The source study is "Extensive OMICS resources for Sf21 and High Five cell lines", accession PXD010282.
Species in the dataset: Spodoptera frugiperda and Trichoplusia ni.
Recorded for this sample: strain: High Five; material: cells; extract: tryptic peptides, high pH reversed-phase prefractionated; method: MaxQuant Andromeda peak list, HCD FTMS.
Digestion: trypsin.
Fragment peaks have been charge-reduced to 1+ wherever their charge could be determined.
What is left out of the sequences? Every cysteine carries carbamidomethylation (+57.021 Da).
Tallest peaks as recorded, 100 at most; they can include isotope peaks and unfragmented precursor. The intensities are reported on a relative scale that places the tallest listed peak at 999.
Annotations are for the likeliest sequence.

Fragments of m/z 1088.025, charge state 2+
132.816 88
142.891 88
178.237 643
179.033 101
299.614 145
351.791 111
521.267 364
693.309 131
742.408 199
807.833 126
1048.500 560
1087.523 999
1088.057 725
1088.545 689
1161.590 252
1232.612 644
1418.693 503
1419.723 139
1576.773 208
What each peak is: 521.27 (y5), 693.31 (y7), 1048.50 (y11), 1161.59 (y12), 1232.61 (y13), 1418.69 (y14), 1576.77 (y16)
Top candidate: GGAVGEQSAWALGNIAGDGTSTR, probability 90%
Chemical formula: C90H143N29O34
Bonds covered: 7 of 22
Protein match: Importin subunit alpha (LOC113498599, A0A7E5W2I6)
Protein positions: 170-192
Order taken from the database: G1-Q7, S8-A9, G13-A16, G17-D18, G19-R23